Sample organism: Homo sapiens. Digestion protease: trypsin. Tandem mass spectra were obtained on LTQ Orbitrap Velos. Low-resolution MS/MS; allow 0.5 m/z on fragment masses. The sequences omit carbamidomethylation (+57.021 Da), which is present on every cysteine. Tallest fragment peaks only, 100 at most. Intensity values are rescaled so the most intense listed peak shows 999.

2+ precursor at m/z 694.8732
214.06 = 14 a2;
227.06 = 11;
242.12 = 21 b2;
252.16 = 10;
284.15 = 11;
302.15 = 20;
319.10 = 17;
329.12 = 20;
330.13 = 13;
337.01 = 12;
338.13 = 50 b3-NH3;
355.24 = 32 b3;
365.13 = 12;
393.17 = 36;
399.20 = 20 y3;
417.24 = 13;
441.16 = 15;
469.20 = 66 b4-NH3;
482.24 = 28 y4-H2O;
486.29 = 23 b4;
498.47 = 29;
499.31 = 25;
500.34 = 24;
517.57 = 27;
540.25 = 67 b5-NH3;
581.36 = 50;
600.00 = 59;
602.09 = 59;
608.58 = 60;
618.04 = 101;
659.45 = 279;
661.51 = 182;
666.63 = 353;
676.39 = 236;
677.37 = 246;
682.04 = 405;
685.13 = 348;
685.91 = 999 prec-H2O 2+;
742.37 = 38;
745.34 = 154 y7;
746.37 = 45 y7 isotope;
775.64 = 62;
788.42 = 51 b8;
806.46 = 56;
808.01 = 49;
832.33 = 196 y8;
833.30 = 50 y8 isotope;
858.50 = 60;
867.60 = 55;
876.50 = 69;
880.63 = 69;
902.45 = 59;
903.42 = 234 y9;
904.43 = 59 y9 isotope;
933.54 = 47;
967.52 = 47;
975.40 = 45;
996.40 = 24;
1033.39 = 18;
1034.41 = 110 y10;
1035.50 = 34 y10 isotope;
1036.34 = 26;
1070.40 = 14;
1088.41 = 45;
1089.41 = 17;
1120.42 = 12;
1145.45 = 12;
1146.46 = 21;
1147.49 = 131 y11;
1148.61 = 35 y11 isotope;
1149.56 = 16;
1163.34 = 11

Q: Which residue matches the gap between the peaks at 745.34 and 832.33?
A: That is a gap of 86.99, so it matches serine (S) (residue mass 87.03).

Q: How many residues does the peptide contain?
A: It contains 13 residues.

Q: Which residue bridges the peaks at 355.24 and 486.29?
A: The interval measures 131.05 and matches methionine (M), residue mass 131.04.

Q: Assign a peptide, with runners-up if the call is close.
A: QILMASGSTTFTK(+4.03)
P(correct): 99%

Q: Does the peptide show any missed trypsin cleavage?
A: Missed cleavages: none.

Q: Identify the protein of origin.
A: Pre-mRNA-processing-splicing factor 8 (PRPF8, Q6P2Q9), residues 1246 to 1258.

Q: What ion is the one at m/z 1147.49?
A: The ion y11 accounts for m/z 1147.49: the last 11 residues (LMASGSTTFTK), charge 1+.